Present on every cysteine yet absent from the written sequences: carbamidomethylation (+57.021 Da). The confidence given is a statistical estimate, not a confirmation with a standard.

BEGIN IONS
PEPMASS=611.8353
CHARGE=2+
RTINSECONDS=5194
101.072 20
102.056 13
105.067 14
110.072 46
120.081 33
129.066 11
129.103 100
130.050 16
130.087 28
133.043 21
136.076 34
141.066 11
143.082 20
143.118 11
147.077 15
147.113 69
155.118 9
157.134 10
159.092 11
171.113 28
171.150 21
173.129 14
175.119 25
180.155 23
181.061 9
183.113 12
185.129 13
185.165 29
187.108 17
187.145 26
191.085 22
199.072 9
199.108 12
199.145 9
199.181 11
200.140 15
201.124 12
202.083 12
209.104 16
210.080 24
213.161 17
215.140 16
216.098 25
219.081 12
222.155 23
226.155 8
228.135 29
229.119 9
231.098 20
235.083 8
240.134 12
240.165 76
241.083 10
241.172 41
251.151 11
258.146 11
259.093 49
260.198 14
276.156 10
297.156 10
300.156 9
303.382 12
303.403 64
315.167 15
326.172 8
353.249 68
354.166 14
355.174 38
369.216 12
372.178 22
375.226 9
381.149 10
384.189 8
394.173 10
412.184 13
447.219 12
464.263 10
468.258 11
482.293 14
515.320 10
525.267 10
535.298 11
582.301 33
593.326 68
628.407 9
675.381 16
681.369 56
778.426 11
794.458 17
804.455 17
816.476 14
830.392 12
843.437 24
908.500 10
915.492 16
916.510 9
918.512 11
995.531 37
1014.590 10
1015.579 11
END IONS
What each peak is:
101.072 a2+
110.072 immonium H
129.066 b2+
130.050 y1-NH3+
147.077 y1+
200.140 a3+
228.135 b3+
297.156 b4-H2O+
315.167 b4+
355.174 y3+
412.184 b5-NH3+
468.258 y4+
525.267 b6-NH3+
582.301 y5+
681.369 y6+
794.458 y7+
908.500 y8+
995.531 y9+
Peptide call: AGVSNLVNIHAQ - almost certain
PTMs: none
Intensity explained: 20%
Bonds covered: 9 of 11
Protein match: Tryptophan--tRNA ligase, mitochondrial (TrpRS-m, Q9VVL8)
Protein's organism: Drosophila melanogaster
Observed mass: 1221.656 Da

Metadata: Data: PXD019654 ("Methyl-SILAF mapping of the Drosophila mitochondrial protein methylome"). The sample comes from Drosophila melanogaster. Digestion: trypsin. Fragment ions were generated by HCD.